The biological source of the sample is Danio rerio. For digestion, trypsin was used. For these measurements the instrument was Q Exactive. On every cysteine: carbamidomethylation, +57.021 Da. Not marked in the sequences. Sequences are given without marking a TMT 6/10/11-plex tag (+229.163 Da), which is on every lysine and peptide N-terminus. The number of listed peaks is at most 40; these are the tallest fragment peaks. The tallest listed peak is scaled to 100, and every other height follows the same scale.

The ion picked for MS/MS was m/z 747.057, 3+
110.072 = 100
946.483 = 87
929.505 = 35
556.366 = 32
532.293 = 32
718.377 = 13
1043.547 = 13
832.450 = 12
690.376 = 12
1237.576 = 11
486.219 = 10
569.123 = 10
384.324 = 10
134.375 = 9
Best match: SSQWLDIHNPATSEVIGR
Confidence in the match: highly likely, 90%
Modified residues: only the fixed ones; Theoretical neutral mass: 2238.1596 Da; Explained intensity: 81%; Protein's organism: Danio rerio; Neutral mass: 2238.149 Da; Order not shown by the fragments: S1-Q3, L5-D6, I7-H8, A11-R18
Fragment ions: 110.072 (imm H), 946.483 (b6), 929.505 (y9), 532.293 (b3), 718.377 (b4), 1043.547 (y10), 832.450 (y8), 690.376 (a4), 486.219 (internal PATSE)